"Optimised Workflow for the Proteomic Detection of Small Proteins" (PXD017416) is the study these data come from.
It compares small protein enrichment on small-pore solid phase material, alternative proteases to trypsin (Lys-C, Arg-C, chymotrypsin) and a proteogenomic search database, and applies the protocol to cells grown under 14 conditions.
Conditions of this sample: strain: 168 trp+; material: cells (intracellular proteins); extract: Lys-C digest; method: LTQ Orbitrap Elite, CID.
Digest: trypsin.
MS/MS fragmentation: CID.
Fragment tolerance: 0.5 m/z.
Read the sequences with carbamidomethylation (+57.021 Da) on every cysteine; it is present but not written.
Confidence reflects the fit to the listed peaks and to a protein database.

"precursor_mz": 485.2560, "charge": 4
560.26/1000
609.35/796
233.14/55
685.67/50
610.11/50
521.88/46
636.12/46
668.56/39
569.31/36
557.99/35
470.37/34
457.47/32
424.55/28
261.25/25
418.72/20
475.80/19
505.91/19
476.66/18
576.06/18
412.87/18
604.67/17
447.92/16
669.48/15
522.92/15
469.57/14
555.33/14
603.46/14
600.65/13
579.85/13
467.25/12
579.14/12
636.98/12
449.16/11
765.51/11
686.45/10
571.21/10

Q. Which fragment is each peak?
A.
* 470.37 = y3+
* 569.31 = y4+
* 521.88 = y12+++
* 560.26 = y13+++
* 609.35 = y14+++
* 261.25 = b2+
* 636.12 = b10++
* 685.67 = b11++
* 233.14 = a2+

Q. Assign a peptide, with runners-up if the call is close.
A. LFDVQHNRFLVVYCK
Certainty: near certain
Lower-ranked matches: nothing close